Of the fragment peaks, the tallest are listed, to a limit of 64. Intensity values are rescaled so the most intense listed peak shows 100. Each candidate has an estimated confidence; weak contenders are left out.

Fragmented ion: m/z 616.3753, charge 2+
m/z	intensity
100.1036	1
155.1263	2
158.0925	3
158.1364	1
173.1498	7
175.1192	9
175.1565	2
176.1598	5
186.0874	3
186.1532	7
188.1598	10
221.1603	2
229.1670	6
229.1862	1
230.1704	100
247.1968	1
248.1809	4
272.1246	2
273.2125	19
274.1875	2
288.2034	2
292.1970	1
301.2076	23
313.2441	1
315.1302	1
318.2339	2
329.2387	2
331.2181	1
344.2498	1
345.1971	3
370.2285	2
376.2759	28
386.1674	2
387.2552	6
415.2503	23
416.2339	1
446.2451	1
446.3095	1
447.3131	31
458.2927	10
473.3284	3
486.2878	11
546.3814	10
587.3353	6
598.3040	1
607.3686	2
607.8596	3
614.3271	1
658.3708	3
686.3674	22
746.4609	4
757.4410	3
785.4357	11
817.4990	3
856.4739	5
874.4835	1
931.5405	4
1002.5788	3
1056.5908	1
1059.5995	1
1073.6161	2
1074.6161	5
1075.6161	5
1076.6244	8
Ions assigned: NA-CO internal (158.0925) | NA internal (186.0874) | cleaved tag (230.1704) | AEA internal (272.1246) | a1 (273.2125) | b1 (301.2076) | NAE internal (315.1302) | y1 (376.2759) | NAEA internal (386.1674) | a2 (387.2552) | b2 (415.2503) | y2 (447.3131) | a3 (458.2927) | b3 (486.2878) | y3 (546.3814) | b4-NH3 (598.3040) | prec-H2O^2+ (607.3686) | prec-NH3^2+ (607.8596) | a5 (658.3708) | b5 (686.3674) | y5 (746.4609) | a6 (757.4410) | b6 (785.4357) | y6 (817.4990) | b7 (856.4739) | y7 (931.5405)
Best candidate: [TMT6plex]-ANAEAVAK[TMT6plex] (confidence 98%)
Modified residues: a TMT 6/10/11-plex tag on the N-terminus and a TMT 6/10/11-plex tag on K8; Chemical formula: C48[13C]8H96N12[15N]2O16; Intensity explained: 74%; Cleavages seen: 6 of 7; Neutral mass: 1230.736 Da; Residues whose order the peaks leave open: E4-A5

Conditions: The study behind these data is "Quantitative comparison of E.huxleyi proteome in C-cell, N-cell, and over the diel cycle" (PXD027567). The sample analysed here came from Emiliania huxleyi. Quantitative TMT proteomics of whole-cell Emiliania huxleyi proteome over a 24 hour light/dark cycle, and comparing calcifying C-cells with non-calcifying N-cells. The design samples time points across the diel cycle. Proteins were cut into peptides with trypsin. Fragmentation by HCD; spectra measured on Q Exactive HF.